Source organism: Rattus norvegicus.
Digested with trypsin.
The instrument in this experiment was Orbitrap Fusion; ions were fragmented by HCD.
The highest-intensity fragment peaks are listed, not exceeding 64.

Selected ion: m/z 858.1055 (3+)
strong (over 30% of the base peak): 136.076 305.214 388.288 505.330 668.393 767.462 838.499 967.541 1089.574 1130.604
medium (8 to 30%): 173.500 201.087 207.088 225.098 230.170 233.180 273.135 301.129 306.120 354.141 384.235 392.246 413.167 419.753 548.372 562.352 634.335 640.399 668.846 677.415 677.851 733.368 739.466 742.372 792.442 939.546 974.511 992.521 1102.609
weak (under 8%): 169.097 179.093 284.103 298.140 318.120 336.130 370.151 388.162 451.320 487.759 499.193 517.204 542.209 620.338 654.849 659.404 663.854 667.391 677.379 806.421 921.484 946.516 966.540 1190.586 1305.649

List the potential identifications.
1) [+304.2071]-SLYVAEYHSEPAEDEK[+304.2071]P 0.99

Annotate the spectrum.
136.076  imm. Y
169.097  int PA
201.087  int AE
207.088  int HS-H2O
225.098  int HS
273.135  int YH-CO
298.140  int EPA
301.129  int YH
305.214  tag ion
336.130  int HSE-H2O
354.141  int HSE
370.151  int YHS-H2O
388.162  int YHS
392.246  b1
413.167  int PAED
487.759  y6-H2O^2
505.330  b2
517.204  int EYHS
542.209  int PAEDE
548.372  y2
562.352  int EK[+304.2071]
634.335  b8^2
640.399  a3
659.404  y3-H2O
668.393  b3
668.846  b9-H2O^2
677.379  int DEK[+304.2071]
677.415  y3
677.851  b9^2
733.368  b10-H2O^2
739.466  a4
742.372  b10^2
767.462  b4
792.442  y4
806.421  int EDEK[+304.2071]
838.499  b5
921.484  y5
939.546  a6
967.541  b6
974.511  y6-H2O
992.521  y6
1089.574  y7
1102.609  a7
1130.604  b7
1305.649  y9

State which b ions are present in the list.
b1, b2, b3, b4, b5, b6, b7, b8, b9 and b10.

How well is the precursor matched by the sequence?
The error is -1.7 ppm relative to the theoretical m/z of 858.1069.

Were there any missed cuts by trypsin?
Missed cleavages: none.

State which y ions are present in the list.
y2, y3, y4, y5, y6, y7 and y9.